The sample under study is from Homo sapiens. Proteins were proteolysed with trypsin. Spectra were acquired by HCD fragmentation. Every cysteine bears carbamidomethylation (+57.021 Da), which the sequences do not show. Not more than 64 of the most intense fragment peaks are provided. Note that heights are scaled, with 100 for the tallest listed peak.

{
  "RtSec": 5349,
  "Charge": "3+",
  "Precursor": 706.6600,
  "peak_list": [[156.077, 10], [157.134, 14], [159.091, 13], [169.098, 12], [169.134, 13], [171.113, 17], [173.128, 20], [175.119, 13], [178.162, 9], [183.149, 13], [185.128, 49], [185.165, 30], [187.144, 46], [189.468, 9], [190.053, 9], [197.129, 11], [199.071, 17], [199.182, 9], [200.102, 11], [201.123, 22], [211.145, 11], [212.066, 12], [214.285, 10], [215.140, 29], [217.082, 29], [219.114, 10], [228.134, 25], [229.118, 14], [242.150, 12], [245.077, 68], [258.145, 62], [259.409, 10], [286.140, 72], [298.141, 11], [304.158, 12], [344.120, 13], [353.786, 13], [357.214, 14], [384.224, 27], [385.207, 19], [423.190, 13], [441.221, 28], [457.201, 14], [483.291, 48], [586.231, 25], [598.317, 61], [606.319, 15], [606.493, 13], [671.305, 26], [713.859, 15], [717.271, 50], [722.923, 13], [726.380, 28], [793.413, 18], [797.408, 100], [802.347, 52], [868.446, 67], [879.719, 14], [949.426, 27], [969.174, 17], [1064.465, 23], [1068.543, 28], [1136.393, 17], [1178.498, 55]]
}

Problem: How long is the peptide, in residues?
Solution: Length: 18 residues.

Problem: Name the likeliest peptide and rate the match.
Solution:
1. N[Deamidated]GLVINNDVNDFMTEHER (confidence 0.98)

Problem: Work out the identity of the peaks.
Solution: 286.140 (b3), 258.145 (a3), 1178.498 (y9), 802.347 (y6), 726.380 (b7), 441.221 (y3), 949.426 (y7), 671.305 (y5), 1064.465 (y8), 385.207 (b4), 457.201 (int. INND), 357.214 (a4), 344.120 (int. NND), 175.119 (y1), 304.158 (y2)

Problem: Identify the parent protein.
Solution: Copper-transporting ATPase 1 (ATP7A, Q04656), residues 1191 to 1208.

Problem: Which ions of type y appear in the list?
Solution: y1, y2, y3, y5, y6, y7, y8 and y9.